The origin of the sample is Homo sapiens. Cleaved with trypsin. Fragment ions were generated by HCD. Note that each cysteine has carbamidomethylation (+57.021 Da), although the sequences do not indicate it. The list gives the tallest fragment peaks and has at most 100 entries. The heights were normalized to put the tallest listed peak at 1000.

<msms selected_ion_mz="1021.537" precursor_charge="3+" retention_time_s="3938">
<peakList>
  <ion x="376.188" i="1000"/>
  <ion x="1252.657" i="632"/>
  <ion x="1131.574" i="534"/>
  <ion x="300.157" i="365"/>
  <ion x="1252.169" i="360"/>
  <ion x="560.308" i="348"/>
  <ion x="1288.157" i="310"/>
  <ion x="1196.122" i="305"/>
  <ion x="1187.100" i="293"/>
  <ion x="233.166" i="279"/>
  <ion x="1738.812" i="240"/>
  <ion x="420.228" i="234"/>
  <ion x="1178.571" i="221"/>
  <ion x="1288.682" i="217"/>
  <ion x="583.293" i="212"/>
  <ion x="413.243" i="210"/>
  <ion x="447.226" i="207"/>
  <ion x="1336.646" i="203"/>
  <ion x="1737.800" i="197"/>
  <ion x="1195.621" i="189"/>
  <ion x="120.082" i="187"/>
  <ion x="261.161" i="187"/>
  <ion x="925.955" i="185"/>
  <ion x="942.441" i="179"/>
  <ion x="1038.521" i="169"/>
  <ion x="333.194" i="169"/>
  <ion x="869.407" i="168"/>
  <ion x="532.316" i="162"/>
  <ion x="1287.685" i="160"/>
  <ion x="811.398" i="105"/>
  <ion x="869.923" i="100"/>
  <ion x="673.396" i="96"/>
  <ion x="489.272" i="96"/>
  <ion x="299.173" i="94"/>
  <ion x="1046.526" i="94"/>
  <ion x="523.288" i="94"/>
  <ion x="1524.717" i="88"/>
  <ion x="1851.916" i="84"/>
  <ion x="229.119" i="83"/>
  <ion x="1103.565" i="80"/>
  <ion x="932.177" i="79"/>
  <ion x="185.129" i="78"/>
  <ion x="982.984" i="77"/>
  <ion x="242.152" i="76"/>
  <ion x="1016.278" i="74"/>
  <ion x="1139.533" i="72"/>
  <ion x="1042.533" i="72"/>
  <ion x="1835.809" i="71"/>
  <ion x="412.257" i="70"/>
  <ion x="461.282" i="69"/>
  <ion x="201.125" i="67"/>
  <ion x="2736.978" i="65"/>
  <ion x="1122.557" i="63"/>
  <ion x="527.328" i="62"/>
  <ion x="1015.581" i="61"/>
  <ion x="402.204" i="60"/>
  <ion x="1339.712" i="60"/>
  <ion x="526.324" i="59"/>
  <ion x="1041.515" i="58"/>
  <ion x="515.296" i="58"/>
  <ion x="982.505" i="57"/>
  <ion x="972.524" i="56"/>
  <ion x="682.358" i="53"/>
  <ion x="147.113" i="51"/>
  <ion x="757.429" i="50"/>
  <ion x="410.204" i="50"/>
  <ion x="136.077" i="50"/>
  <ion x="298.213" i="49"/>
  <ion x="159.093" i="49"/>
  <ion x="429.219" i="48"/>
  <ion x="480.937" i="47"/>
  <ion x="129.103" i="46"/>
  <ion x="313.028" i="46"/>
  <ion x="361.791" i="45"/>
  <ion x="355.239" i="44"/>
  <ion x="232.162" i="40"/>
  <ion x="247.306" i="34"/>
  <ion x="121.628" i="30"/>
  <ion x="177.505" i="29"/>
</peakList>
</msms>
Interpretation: LFDLALQGLQLLSQWSAHVMEVYSWK [high]
Calculated mass: 3061.5735 Da | Protein: Cytoplasmic FMR1-interacting protein 1 (CYFIP1, Q7L576) | Residues: 390-415 | Precursor neutral mass: 3061.589 Da | Order taken from the database: L1-F2, G8-L9, S13-W15, S16-A17
Identified fragments:
imm F: 120.082
y1-H2O: 129.103
imm Y: 136.077
y1: 147.113
imm W: 159.093
int. LA: 185.129
int. LS: 201.125
int. DL: 229.119
a2: 233.166
int. LQ: 242.152
b2: 261.161
int. LAL: 298.213
int. LQG: 299.173
int. DLA: 300.157
y2: 333.194
b3: 376.188
int. LQGL: 412.257
int. DLAL: 413.243
y3: 420.228
int. FDLA: 447.226
b4: 489.272
a5: 532.316
b5: 560.308
y4: 583.293
b6: 673.396
y5: 682.358
y6: 811.398
y14^2: 869.407
y15^2: 925.955
y7: 942.441
y16^2: 982.505
y8: 1041.515
y17^2: 1046.526
y19-H2O^2: 1122.557
y19^2: 1131.574
y9: 1178.571
y20-NH3^2: 1187.100
y20^2: 1195.621
y20^2 iso1: 1196.122
y22^2: 1287.685
y11: 1336.646
y14: 1737.800
y14 iso1: 1738.812